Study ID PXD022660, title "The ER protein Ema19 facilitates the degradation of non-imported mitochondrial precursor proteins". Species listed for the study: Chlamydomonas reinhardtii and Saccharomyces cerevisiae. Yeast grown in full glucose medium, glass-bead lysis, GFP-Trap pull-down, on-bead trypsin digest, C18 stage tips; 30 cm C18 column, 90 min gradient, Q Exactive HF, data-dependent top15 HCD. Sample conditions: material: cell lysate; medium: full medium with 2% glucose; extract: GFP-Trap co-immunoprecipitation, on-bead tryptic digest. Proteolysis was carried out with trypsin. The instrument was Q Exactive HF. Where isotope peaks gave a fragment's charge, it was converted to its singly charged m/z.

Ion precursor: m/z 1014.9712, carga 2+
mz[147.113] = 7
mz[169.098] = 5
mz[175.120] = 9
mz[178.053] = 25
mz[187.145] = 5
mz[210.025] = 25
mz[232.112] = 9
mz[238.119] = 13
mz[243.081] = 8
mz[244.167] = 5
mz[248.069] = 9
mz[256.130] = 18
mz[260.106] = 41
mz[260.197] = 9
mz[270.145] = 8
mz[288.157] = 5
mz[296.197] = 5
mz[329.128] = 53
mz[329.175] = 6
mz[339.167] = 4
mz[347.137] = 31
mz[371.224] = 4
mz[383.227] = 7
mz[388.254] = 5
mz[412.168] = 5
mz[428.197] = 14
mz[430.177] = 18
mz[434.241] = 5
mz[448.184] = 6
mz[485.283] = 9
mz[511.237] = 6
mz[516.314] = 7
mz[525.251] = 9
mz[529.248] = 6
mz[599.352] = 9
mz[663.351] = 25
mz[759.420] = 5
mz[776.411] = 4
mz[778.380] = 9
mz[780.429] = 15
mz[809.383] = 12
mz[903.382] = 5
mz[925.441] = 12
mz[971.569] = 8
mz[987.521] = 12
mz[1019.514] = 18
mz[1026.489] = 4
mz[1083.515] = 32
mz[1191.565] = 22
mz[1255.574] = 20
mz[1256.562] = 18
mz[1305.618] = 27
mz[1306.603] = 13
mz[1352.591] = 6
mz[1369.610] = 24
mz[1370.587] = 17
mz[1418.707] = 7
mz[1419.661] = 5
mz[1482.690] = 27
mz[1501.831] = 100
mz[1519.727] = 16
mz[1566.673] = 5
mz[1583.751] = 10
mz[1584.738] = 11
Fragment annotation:
y1	147.113
y2	260.197
y3	388.254
y4	516.314
y5	663.351
y6	778.380
y7	925.441
y8	1026.489
y9	1083.515
y11	1255.574
y12	1369.610
y13	1482.690
y14	1583.751
b2	260.106
b3	347.137
y3-NH3	371.224
y5-CH4SO	599.352
y9-CH4SO	1019.514
y11-CH4SO	1191.565
y12-NH3	1352.591
b3-H2O	329.128
b4-H2O	428.197
b5-H2O	529.248
a2	232.112
int. SVT-H2O	270.145
int. SVT	288.157
int. C[+57.0215]SVT	448.184
Sequences that fit:
  VC[+57.0215]SVTLNGDGTFDM[+15.9949]QQLK, near certain
Mods: carbamidomethylation on C2 and oxidation on M14
Formula: C84H137N23O31S2
Precursor mass error: -0.7 ppm
Intensity explained: 47%
Backbone bonds with an ion: 15 of 17
Protein: Putative glucokinase-2 (EMI2, Q04409)
Location: 93-110
Stretches of unproven order: V1-C2, G8-D9